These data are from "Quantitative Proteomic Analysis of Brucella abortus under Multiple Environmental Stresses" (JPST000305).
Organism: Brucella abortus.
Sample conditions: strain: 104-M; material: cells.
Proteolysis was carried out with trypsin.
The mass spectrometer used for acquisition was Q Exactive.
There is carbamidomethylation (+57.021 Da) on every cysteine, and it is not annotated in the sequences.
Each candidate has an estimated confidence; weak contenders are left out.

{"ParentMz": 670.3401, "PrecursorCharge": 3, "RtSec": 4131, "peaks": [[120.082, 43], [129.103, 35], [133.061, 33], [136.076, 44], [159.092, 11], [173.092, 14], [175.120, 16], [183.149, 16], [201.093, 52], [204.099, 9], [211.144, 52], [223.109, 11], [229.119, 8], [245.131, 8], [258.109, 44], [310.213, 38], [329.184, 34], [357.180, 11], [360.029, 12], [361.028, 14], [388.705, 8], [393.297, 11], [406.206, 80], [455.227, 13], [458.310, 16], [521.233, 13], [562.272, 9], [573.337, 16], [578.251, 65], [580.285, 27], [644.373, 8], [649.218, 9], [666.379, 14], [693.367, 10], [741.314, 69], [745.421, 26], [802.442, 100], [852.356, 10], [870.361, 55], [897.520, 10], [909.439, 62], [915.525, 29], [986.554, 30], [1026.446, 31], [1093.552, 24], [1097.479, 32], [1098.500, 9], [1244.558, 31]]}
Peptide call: AEGVPLVVFAGVEYGN(deam)GSSR
Confidence in the match: very high, 99%
Alternative assignments: n/a
Formula: C89H137N23O30
Calculated monoisotopic mass: 2007.9902 Da
Mass error: +4.1 ppm
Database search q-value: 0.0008
Fragment assignments:
120.082 imm F
136.076 imm Y
173.092 a2
175.120 y1
183.149 internal PL-28
211.144 internal PL
229.119 internal VE
258.109 b3
310.213 internal VPL
329.184 a4
357.180 b4
406.206 y4
521.233 y5
578.251 y6
666.379 b7
741.314 y7
852.356 y8-18
870.361 y8
1026.446 y10
1097.479 y11
1244.558 y12